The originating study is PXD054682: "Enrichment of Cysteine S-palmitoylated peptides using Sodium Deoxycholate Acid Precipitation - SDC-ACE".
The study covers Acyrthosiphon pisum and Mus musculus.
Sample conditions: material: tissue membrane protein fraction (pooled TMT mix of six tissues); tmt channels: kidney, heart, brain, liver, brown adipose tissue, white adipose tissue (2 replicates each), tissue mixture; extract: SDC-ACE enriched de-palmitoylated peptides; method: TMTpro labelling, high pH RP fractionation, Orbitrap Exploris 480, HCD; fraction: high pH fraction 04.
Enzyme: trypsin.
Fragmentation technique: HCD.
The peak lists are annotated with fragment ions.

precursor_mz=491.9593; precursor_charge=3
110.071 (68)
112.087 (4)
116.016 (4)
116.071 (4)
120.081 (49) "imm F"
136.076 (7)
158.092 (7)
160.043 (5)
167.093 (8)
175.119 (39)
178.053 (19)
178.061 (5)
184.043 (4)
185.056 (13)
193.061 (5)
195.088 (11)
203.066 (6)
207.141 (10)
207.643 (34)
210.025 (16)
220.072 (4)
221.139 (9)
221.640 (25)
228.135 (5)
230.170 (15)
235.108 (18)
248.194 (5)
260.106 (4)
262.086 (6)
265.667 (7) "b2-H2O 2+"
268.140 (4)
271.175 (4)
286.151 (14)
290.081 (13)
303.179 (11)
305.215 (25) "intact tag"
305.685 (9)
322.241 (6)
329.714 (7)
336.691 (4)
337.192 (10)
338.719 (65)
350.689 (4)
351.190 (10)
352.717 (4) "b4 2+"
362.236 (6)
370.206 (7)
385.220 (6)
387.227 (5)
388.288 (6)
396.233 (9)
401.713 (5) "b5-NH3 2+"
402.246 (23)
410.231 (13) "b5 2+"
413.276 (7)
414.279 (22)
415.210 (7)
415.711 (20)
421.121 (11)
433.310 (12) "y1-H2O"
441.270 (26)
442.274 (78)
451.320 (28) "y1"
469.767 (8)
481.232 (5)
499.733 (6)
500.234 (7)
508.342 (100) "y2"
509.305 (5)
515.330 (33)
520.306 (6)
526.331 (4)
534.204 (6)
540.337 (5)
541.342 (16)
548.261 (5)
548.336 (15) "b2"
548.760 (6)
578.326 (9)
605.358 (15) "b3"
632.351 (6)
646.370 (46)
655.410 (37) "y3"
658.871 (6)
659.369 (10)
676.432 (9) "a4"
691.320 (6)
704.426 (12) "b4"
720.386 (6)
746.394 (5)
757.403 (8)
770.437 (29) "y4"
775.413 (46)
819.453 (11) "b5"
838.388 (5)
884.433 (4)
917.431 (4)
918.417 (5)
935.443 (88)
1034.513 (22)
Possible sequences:
#1 K[TMTpro]DGVDFGK[TMTpro] (confidence 60%)
#2 [TMTpro]-KDGVDFGK[TMTpro] (confidence 25%)